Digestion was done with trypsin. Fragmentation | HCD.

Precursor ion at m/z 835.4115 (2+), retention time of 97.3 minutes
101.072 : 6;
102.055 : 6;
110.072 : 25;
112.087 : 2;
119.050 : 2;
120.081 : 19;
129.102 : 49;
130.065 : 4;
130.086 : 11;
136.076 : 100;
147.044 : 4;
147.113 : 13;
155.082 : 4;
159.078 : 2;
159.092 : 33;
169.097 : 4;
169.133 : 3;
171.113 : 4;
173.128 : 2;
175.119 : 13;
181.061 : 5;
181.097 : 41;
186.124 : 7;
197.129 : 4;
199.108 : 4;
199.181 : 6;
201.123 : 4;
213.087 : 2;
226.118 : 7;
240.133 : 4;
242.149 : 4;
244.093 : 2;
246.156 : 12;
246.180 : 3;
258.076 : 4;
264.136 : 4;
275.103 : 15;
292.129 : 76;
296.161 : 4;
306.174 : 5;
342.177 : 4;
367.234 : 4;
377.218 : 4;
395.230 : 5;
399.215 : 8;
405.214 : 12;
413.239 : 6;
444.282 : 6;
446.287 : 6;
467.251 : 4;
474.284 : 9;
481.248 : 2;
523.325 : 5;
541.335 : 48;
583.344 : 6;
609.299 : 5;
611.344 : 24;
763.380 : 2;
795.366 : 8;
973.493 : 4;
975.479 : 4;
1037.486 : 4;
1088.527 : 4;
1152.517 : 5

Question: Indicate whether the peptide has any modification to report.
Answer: Yes, this peptide carries oxidation on M8.

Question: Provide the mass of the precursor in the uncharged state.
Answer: 1668.808 Da, found by subtracting 1.00728 from the m/z and multiplying the difference by 2.

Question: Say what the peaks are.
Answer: 147.113 (y1), 246.180 (y2), 444.282 (y4), 541.335 (y5), 1152.517 (y10), 292.129 (b2), 405.214 (b3), 129.102 (y1-H2O), 130.086 (y1-NH3), 523.325 (y5-H2O), 973.493 (y9-CH4SO), 1088.527 (y10-CH4SO), 275.103 (b2-NH3), 264.136 (a2), 377.218 (a3), 171.113 (PT-CO internal), 173.128 (TV-CO internal), 181.097 (PT-H2O internal), 199.108 (PT internal), 201.123 (TV internal), 242.149 (QI internal), 296.161 (PPT internal), 395.230 (PPTV internal), 101.072 (imm(Q)), 102.055 (imm(E)), 136.076 (imm(Y))

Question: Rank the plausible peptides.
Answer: YQIIDGEM(ox)YPPTVK
Estimated probability: 99%

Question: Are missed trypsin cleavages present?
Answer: No missed sites.

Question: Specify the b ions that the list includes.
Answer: b2 and b3.

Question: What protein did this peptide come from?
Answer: Prostaglandin G/H synthase 2 (PTGS2, P35354), residues 240 to 253.